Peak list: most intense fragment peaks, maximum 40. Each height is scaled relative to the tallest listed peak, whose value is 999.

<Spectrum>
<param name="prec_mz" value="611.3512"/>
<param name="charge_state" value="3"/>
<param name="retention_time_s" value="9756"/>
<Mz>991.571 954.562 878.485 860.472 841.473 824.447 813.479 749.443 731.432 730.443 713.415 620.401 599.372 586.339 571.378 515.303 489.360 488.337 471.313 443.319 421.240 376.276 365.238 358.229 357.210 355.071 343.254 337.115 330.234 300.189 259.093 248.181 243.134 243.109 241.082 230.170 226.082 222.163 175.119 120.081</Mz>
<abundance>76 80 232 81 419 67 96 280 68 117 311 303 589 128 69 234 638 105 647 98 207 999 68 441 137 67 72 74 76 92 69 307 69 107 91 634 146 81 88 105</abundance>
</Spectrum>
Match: [TMT6plex]-QIQNQLEEMLK[TMT6plex] - 99%
Chemical formula: C74[13C]8H140N18[15N]2O24S
Monoisotopic mass: 1831.0279 Da
Error: +2.1 ppm
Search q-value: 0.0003
Species: Homo sapiens
Fragment assignments: tag ion (230.170), int EE-H2O (241.082), int QN (243.109), int LE (243.134), int EE (259.093), a1 (330.234), b1 (358.229), y1 (376.276), a2 (443.319), b2 (471.313), y2 (489.360), a3 (571.378), b3 (599.372), y3 (620.401), b4 (713.415), y4-H2O (731.432), y4 (749.443), a5 (813.479), b5-NH3 (824.447), b5 (841.473), y5-H2O (860.472), y5 (878.485), b6 (954.562), y6 (991.571)

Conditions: This one is from Homo sapiens. Sample conditions: material: lung tissue; clinical group: never-smoker lung adenocarcinoma without EGFR or ALK alteration; extract: tryptic peptides, high-pH reversed-phase fraction, global proteome; fraction: 18. Enzyme used for proteolysis: trypsin. Data were collected with HCD fragmentation on Q Exactive.